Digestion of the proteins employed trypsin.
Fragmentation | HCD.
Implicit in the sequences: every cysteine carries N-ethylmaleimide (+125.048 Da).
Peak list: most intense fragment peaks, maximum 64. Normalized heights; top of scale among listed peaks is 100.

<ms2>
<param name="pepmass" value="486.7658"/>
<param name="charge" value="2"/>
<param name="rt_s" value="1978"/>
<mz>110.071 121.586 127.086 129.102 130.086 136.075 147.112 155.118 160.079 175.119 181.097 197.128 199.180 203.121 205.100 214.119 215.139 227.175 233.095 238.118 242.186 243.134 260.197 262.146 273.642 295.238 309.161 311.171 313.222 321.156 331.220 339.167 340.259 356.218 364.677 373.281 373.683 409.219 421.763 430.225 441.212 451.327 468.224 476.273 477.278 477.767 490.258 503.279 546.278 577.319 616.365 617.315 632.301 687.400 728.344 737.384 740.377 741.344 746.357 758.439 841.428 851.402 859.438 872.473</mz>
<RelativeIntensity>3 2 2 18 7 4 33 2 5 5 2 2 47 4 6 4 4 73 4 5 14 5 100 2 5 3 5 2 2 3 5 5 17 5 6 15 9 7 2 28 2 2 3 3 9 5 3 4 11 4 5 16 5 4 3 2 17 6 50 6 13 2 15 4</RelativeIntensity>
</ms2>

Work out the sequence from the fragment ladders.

Given a precursor m/z of 486.7658 and a charge of 2+, the neutral mass equals 971.517 Da.

y series, C-terminal end first, starting from the mass of water plus a proton (19.018):
y1 175.119: +156.101 = R
y3 409.219: +234.100 = a gap (could be A + Y, or F + S, or H + P, in either order)
y4 546.278: +137.059 = H
y5 617.315: +71.037 = A
y6 746.357: +129.042 = E
y7 859.438: +113.081 = L/I
Beyond the last y ion, up to the whole peptide (MH+): 113.09 = L/I

Beginning at a proton (1.007), read the b ions from the N-terminus:
b2 227.175: +226.168 = tentatively L/I + L/I
b3 356.218: +129.043 = E

Reading, N- to C-terminus: LLEAH[gap 234.100]R (unresolved stretches are given as masses). Mass does not tell L from I, so L stands for either.

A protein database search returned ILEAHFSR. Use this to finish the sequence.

FS accounts for the 234.100 gap (calc. 234.100).
Total: 971.519 Da calculated, 971.517 Da from the precursor.

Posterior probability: 99%
Peak annotations: 110.07 is immonium H | 175.12 is y1 | 199.18 is a2 | 215.14 is internal LE-CO | 227.18 is b2 | 243.13 is internal LE | 273.64 is y4^2+ | 309.16 is y5^2+ | 356.22 is b3 | 364.68 is y6-H2O^2+ | 373.68 is y6^2+ | 409.22 is y3 | 430.23 is y7^2+ | 546.28 is y4 | 617.32 is y5 | 728.34 is y6-H2O | 746.36 is y6 | 841.43 is y7-H2O | 859.44 is y7
Probably mixed in: VNAALVEAGK, charge 2, m/z 486.28; its peaks: 147.11 is y1 | 214.12 is b2 | 503.28 is y5 | 616.37 is y6 | 687.40 is y7 | 758.44 is y8